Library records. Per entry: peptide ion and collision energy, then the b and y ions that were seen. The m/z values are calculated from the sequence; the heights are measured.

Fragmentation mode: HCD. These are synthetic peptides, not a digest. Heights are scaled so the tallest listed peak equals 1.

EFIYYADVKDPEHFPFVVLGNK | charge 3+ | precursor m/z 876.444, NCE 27
[147.1128,0.05] (y1)
[261.1557,0.06] (y2)
[277.1183,1.00] (b2)
[318.1772,0.15] (y3)
[390.2024,0.45] (b3)
[431.2613,0.15] (y4)
[437.2633,0.05] (y8++)
[510.7975,0.05] (y9++)
[530.3297,0.11] (y5)
[553.2657,0.11] (b4)
[579.3269,0.16] (y10++)
[629.3981,0.03] (y6)
[692.3746,0.60] (y12++)
[716.3290,0.04] (b5)
[749.8881,0.08] (y13++)
[776.4665,0.04] (y7)
[787.3661,0.03] (b6)
[804.3724,0.18] (b13++)
[813.9355,0.11] (y14++)
[863.4698,0.25] (y15++)
[873.5193,0.77] (y8)
[877.9067,0.11] (b14++)
[902.3931,0.02] (b7)
[920.9832,0.21] (y16++)
[956.5018,0.46] (y17++)
[1001.4615,0.02] (b8)
[1020.5877,0.18] (y9)
[1038.0334,0.55] (y18++)
[1049.5015,0.02] (b17++)
[1119.5652,0.60] (y19++)
[1157.6466,0.04] (y10)
[1176.1072,0.16] (y20++)
[1244.5834,0.18] (b10)
[1383.7419,0.13] (y12)
[1470.6787,0.05] (b12)
[1498.7689,0.03] (y13)

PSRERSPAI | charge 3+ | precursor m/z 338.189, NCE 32
[132.1019,0.79] (y1)
[185.0921,0.12] (b2)
[203.1390,0.04] (y2)
[300.1918,0.05] (y3)
[313.6721,0.82] (b5++)
[341.1932,0.09] (b3)
[357.1881,0.70] (b6++)
[405.7145,0.59] (b7++)
[441.2330,1.00] (b8++)
[458.2540,0.90] (y8++)
[470.2358,0.11] (b4)
[626.3369,0.05] (b5)
[672.3675,0.05] (y6)
[713.3689,0.08] (b6)
[810.4217,0.16] (b7)

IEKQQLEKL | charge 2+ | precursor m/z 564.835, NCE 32
[132.1019,0.10] (y1)
[243.1339,0.55] (b2)
[260.1969,0.73] (y2)
[371.2289,0.21] (b3)
[389.2395,0.19] (y3)
[443.7715,0.69] (y7++)
[499.2875,0.59] (b4)
[502.3235,0.13] (y4)
[508.2928,0.68] (y8++)
[627.3461,0.48] (b5)
[630.3821,0.18] (y5)
[740.4301,0.34] (b6)
[758.4407,0.42] (y6)
[869.4727,0.32] (b7)
[886.5356,1.00] (y7)
[997.5677,0.11] (b8)
[1015.5782,0.59] (y8)